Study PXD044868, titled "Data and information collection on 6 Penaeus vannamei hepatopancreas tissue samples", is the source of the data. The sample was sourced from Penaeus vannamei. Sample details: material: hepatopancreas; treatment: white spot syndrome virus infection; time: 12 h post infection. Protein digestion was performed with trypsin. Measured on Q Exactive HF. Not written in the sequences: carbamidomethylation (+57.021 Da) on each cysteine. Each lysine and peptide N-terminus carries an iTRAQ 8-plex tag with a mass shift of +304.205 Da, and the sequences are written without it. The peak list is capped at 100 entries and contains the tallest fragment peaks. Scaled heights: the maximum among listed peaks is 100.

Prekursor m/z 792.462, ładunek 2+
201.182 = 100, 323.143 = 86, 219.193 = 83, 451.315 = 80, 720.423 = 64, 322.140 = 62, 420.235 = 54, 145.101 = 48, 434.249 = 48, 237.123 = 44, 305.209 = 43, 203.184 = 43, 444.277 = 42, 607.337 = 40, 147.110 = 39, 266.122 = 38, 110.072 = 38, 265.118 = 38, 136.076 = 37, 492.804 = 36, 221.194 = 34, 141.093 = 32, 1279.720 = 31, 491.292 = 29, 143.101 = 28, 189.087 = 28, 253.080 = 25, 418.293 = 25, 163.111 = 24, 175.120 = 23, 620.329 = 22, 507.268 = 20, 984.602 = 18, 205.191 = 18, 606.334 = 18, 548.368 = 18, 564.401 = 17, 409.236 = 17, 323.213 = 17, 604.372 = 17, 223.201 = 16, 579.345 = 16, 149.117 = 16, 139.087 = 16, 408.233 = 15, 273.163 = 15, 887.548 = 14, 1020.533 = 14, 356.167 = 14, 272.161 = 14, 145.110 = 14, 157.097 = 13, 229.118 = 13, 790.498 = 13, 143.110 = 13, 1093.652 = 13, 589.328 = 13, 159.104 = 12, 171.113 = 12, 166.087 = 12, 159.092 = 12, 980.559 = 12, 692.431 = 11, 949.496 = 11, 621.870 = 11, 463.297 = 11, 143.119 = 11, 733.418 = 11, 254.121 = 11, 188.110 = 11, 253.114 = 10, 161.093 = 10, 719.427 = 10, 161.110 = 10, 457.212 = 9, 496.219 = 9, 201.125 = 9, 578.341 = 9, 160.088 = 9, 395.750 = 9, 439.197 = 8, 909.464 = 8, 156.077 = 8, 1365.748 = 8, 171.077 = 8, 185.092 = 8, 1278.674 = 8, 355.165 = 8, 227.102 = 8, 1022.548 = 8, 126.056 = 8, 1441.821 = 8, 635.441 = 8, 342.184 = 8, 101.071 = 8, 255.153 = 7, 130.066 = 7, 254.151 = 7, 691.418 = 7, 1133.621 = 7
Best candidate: WLSEEALK
Confidence in the match: 90%
Alternative assignments: nothing close
Modifications: only the fixed ones
Molecular formula: C59[13C]14H118N16[15N]2O20
Calculated monoisotopic mass: 1582.9180 Da
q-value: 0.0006
Neutral mass: 1582.909 Da
Order not shown by the fragments: none
Explained peaks:
451.32 y1
491.29 b1
564.40 y2
604.37 b2
1020.53 b6
1093.65 y7
159.09 imm(W)
980.56 y6
949.50 b5
463.30 a1
635.44 y3
691.42 b3
1133.62 b7